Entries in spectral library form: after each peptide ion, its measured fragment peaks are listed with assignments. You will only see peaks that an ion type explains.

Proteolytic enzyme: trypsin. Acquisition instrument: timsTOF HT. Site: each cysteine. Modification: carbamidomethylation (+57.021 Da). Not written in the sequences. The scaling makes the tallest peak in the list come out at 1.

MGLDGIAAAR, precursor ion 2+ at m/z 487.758
974.507 0.117 [parent]; 843.469 0.660 [y9]; 825.445 0.033 [y9-18]; 786.444 0.220 [y8]; 673.365 1.000 [y7]; 655.347 0.036 [y7-18]; 558.337 0.685 [y6]; 501.316 0.107 [y5];
474.197 0.039 [b5]; 456.183 0.025 [b5-18]; 417.181 0.066 [b4]; 388.232 0.326 [y4]; 317.192 0.059 [y3]; 302.151 0.027 [b3]; 286.139 0.026 [int GLD]
ID confidence: 0.99